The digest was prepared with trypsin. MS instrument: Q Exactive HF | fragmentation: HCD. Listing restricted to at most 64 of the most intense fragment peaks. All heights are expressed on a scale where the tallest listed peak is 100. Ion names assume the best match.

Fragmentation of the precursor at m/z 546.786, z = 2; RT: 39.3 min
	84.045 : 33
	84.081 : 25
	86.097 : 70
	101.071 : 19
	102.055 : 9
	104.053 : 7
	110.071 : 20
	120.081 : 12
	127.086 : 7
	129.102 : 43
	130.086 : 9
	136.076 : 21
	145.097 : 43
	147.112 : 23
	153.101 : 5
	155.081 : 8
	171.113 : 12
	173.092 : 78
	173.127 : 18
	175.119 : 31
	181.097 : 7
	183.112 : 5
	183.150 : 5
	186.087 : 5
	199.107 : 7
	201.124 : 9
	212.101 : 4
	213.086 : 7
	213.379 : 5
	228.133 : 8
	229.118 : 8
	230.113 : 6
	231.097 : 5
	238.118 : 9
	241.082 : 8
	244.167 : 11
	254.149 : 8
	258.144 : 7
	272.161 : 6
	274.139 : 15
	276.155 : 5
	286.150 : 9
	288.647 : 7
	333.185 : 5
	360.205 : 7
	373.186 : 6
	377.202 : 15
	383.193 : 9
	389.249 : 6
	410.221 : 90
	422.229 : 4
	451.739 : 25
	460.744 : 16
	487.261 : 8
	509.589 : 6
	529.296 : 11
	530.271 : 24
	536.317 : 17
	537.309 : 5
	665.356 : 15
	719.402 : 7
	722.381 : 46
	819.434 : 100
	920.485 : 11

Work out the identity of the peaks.
Imm-E-H2O 84.05, Imm-L/I 86.10, Imm-E 102.06, Imm-F 120.08, a2 145.10, b2-H2O 155.08, internal-TP-CO 171.11, b2 173.09, y1 175.12, internal-TP-H2O 181.10, internal-TP 199.11, b3 274.14, y5 2+ 333.19, y3 389.25, y7 2+ 410.22, y8-H2O 2+ 451.74, y8 2+ 460.74, y9-H2O 2+ 487.26, y4 536.32, y5 665.36, y6 722.38, y7 819.43, y8 920.49

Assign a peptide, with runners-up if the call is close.
TATPGEFTLR
Est. probability: 0.99

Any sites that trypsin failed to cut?
Missed cleavages: none.

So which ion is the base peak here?
The peak at m/z 819.434 is assigned to y7, which represents the last 7 residues (PGEFTLR), charge 1+.